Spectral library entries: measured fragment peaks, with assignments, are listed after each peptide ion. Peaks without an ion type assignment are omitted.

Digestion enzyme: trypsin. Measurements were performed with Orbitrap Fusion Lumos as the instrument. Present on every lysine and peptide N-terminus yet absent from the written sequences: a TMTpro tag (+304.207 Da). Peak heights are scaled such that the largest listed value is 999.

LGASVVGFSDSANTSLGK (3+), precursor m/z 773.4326
<pre>
120.081;381 immonium F
216.097;73 int NT
305.214;140 tag ion
418.298;64 b_1
451.319;308 y_1
508.341;999 y_2
546.356;60 b_3
615.377;84 b_4-H2O
621.426;234 y_3
633.389;241 b_4
708.457;222 y_4
714.445;96 b_5-H2O
732.455;346 b_5
809.503;79 y_5
831.520;243 b_6
888.550;293 b_7
1035.619;96 b_8
1122.641;56 b_9
1306.694;47 b_11-H2O
</pre>
Conf.: secure

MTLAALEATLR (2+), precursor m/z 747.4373
<pre>
175.119;517 y_1
271.175;135 y_2-NH3
288.203;82 y_2
305.214;181 tag ion
314.171;48 int ALE
357.213;53 int TLAA
372.223;94 y_3-NH3
389.250;110 y_3
408.260;220 a_1
436.254;624 b_1
443.260;76 y_4-NH3
460.287;892 y_4
537.302;304 b_2
589.328;99 y_5
622.388;79 a_3
632.370;50 b_3-H2O
650.386;335 b_3
702.414;141 y_6
721.423;561 b_4
738.431;230 precursor-H2O++
773.450;235 y_7
792.459;999 b_5
844.485;403 y_8
905.544;401 b_6
957.571;317 y_9
1034.588;360 b_7
1058.618;818 y_10
1105.623;150 b_8
1188.654;142 b_9-H2O
1206.670;101 b_9
</pre>
Conf.: secure

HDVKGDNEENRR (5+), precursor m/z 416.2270
<pre>
110.071;332 immonium H
175.119;170 y_1
221.640;619 b_1++
223.135;180 y_3++
279.154;999 b_2++
287.656;109 y_4++
305.215;403 tag ion
314.192;48 y_2-NH3
328.689;38 b_3++
363.562;78 b_4+++
409.199;832 y_6++
428.237;149 y_3-NH3
442.273;263 b_1
474.585;829 y_9+++
495.223;780 y_8++
507.608;312 y_10+++
545.950;486 y_11+++
557.303;385 b_2
574.306;37 y_4
605.359;82 int KGD
686.321;73 y_5-NH3
702.856;52 y_9-NH3++
800.363;48 y_6-NH3
817.391;75 y_6
972.411;80 y_8-NH3
</pre>
Conf.: secure

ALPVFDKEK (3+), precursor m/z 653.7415
<pre>
305.214;225 tag ion
348.257;125 a_1
376.251;833 b_1
451.319;335 y_1
459.223;43 int PVFD
461.340;130 a_2
489.335;999 b_2
506.835;371 y_3++
564.348;58 y_4++
580.361;146 y_2
637.881;152 y_5++
657.460;54 a_4
685.457;132 b_4
735.943;655 y_7++
754.952;105 b_8++
792.486;221 y_8++
891.528;63 int PVFDK
947.550;299 b_6
1012.659;70 y_3
1020.568;51 int PVFDKE
1127.693;53 y_4
1274.754;111 y_5
1470.882;252 y_7
</pre>
Conf.: secure

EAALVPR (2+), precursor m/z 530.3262
<pre>
255.145;534 y_2-NH3
272.171;466 y_2
305.214;252 tag ion
371.240;81 y_3
434.257;109 b_1
484.323;98 y_4
505.294;173 b_2
576.331;654 b_3
626.398;545 y_6
661.420;124 a_4
689.415;999 b_4
788.483;521 b_5
</pre>
Conf.: probable